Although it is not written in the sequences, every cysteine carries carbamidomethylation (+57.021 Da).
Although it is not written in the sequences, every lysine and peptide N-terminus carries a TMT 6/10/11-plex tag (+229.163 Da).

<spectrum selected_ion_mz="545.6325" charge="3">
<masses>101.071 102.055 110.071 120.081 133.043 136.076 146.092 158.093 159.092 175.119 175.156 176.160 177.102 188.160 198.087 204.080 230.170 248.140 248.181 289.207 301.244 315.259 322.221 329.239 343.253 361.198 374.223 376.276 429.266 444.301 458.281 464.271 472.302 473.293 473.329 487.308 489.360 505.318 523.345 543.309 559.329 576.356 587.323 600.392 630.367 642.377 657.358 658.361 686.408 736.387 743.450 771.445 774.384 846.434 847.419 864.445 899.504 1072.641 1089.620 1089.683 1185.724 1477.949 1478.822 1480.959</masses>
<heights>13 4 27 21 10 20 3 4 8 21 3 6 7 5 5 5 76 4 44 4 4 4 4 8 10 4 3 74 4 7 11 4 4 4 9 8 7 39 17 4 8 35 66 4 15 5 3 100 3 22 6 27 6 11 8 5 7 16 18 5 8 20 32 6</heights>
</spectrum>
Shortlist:
  VEEAIQCAEK | 0.99
Modifications: only the fixed ones; Monoisotopic mass: 1633.8751 Da; Explained intensity: 58%; Bond coverage: 9 of 9; Precursor neutral mass: 1633.876 Da; Stretches of unproven order: none
Peak annotations:
imm(Q) 101.07
imm(E) 102.06
imm(C(cam)) 133.04
tag ion 230.17
a1 301.24
b1 329.24
y1 376.28
b2 458.28
y2-18 487.31
y2 505.32
a3 559.33
y3 576.36
b3 587.32
a4 630.37
b4 658.36
y4 736.39
a5 743.45
b5 771.45
y5-18 846.43
y5-17 847.42
y5 864.45
b6 899.50

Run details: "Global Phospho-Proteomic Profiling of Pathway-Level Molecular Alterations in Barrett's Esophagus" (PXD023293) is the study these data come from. organism=Homo sapiens. Sample conditions: material: esophageal biopsy; multiplexed: Barrett's esophagus, paired adjacent normal and non-Barrett's control biopsies. The protease used was trypsin. The data come from Q Exactive HF-X. Multiply charged fragments may be listed at their singly charged m/z, since the data were charge-deconvoluted.